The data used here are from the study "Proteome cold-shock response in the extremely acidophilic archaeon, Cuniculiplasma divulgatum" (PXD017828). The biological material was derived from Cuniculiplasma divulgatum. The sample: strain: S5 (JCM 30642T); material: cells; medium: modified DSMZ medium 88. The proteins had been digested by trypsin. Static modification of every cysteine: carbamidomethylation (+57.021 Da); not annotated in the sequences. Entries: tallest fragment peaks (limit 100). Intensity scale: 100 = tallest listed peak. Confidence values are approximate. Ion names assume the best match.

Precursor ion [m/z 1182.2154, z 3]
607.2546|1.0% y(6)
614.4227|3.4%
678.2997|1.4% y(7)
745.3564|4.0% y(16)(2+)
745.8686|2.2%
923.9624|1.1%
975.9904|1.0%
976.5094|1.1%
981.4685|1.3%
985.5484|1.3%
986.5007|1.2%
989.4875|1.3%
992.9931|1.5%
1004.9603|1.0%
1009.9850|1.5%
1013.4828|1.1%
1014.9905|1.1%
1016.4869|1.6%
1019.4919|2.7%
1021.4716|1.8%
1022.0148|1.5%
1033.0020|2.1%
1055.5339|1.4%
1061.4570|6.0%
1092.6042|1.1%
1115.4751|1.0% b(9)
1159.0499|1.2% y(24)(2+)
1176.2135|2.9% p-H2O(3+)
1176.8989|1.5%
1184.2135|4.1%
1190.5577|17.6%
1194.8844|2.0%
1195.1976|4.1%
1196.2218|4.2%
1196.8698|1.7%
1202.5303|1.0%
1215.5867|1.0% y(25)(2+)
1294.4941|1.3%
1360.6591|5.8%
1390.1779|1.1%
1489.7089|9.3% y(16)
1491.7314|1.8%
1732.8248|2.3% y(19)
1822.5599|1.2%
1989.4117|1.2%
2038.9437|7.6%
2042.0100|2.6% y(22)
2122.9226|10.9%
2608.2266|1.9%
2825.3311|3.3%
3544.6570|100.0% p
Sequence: ICFTSDVEYLDCPVIGSVPAAETGTLAASCGGAR
ID confidence: 60%
Close rivals: none close